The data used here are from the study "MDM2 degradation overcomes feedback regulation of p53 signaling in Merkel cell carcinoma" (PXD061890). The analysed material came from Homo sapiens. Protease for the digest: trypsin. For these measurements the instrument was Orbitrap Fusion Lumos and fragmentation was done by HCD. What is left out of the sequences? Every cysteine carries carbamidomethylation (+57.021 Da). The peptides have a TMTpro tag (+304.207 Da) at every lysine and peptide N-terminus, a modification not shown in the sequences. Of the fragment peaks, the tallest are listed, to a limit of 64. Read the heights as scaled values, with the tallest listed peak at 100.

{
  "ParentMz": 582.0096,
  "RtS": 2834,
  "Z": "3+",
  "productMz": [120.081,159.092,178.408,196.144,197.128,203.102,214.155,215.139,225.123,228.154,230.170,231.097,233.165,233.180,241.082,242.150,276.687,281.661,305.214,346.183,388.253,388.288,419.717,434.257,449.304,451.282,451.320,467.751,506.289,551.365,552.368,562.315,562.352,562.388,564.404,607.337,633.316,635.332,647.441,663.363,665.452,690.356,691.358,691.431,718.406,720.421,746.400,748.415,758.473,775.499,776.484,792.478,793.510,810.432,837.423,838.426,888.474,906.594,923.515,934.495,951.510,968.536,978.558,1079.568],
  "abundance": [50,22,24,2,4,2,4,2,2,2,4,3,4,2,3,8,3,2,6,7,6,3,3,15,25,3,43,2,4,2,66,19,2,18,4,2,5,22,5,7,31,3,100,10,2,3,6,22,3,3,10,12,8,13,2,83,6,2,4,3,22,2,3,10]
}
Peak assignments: 451.32 = y1; 552.37 = y2; 276.69 = y2++; 665.45 = y3; 793.51 = y4; 906.59 = y5; 434.26 = b1; 562.32 = b2; 691.36 = b3; 838.43 = b4; 951.51 = b5; 1079.57 = b6; 647.44 = y3-H2O; 775.50 = y4-H2O; 776.48 = y4-NH3; 388.25 = y4-H2O++; 663.36 = a3; 810.43 = a4; 923.52 = a5; 197.13 = internal LT-H2O; 214.16 = internal LQ-CO; 215.14 = internal LT; 242.15 = internal LQ; 120.08 = immonium F; 305.21 = intact tag
Best match: EQEFLQLTK
Certainty: 99%
Lower-ranked matches: none
PTMs: only the fixed ones; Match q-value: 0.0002; Protein match: Kelch repeat and BTB domain-containing protein 8 (KBTBD8, Q8NFY9); Protein positions: 185-193; Taxon: Homo sapiens; Precursor neutral mass: 1743.007 Da; Residues whose order the peaks leave open: none